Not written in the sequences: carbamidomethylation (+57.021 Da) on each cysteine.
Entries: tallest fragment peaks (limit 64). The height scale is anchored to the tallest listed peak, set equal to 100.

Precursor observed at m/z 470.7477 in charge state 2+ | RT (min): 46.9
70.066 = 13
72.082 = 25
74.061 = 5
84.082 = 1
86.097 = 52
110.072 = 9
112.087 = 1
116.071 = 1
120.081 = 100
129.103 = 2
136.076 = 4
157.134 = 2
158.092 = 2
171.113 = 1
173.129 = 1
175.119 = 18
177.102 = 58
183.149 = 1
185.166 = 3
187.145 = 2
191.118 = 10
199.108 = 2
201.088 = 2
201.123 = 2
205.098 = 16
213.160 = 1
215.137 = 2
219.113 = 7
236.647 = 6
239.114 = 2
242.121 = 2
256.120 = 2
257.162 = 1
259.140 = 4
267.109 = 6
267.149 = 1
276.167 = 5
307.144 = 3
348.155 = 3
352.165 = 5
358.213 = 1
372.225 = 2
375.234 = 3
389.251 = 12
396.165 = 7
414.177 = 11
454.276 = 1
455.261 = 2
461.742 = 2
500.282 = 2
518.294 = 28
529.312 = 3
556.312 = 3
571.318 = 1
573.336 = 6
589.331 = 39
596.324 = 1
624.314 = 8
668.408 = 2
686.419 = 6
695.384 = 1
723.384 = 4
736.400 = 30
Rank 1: GFFAEITR (confidence 99%)
Chemical formula: C44H65N11O12 | Calculated mass: 939.4814 Da | Error: -0.6 ppm | Bond coverage: 6 of 7 | Protein match: 3-oxoacyl-[acyl-carrier-protein] reductase (FRAAL3528, Q0RJY9) | Location: 90-97 | Organism: Frankia alni
Matched peaks: 74.061 [Imm-T]; 86.097 [Imm-L/I]; 112.087 [Imm-R-NH3]; 120.081 [Imm-F]; 158.092 [y1-NH3]; 175.119 [y1]; 177.102 [a2]; 187.145 [int IT-CO]; 191.118 [int FA-CO]; 201.088 [int AE]; 205.098 [b2]; 215.137 [int IT]; 219.113 [int FA]; 259.140 [y2-NH3]; 276.167 [y2]; 348.155 [int FAE]; 352.165 [b3]; 372.225 [y3-NH3]; 389.251 [y3]; 461.742 [prec-H2O++]; 500.282 [y4-H2O]; 518.294 [y4]; 571.318 [y5-H2O]; 589.331 [y5]; 736.400 [y6]

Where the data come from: This sample is of Frankia alni ACN14a origin. Conditions of this sample: strain: ACN14a. Proteins were digested with trypsin. Instrument = Q Exactive.